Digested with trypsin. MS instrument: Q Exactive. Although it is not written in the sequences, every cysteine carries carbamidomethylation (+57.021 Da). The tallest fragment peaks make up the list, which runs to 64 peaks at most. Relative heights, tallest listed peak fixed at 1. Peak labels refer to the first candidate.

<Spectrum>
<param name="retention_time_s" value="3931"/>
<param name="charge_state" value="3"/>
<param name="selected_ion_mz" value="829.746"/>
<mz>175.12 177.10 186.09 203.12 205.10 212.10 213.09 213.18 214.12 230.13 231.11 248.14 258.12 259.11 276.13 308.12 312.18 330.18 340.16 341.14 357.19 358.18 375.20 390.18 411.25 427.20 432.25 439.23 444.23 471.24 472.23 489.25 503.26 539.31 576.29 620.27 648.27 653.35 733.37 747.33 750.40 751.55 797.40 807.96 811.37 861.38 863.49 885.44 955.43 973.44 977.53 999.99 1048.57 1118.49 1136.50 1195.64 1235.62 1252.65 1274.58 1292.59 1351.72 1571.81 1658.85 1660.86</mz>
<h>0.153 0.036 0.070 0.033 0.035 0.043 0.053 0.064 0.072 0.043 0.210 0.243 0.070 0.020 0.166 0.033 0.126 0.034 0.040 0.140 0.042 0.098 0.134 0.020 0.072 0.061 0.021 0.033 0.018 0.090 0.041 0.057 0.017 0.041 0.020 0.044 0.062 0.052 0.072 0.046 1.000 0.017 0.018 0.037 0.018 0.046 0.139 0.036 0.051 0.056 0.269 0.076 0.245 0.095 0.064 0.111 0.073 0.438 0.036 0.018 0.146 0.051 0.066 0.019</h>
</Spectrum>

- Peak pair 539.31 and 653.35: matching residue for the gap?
  Spacing 114.04 -> asparagine (N), residue mass 114.04.

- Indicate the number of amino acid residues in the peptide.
  22 residues long.

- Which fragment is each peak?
  y_1 +R: 175.12
y_2 +H: 312.18
y_3 +V: 411.25
y_4 +Q: 539.31
y_5 +N: 653.35
y_6 +P: 750.40
y_7 +L: 863.49
y_7^2+: 432.25
y_8 +N: 977.53
y_9 +A: 1048.57
y_10 +F: 1195.64
y_11 +G: 1252.65
y_12 +V: 1351.72
y_14 +GY: 1571.81
y_15 +S: 1658.85
y_18^2+ +PDQ: 999.99
b_11: 1235.62
y_6-NH3: 733.37
y_16-NH3^2+: 885.44
internal GF-CO: 177.10
internal GF: 205.10
internal NP: 212.10
internal PD: 213.09
internal VN: 214.12
internal GFA: 276.13
internal SGY: 308.12
internal PNQ: 340.16
internal PDQ: 341.14
internal VGFA: 375.20
internal GFAN: 390.18
internal NLPN: 439.23
internal PNQVH: 576.29
internal PDQSGY: 648.27

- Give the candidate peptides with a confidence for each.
  KFVNPDQSGYVGFANLPNQVHR, 90%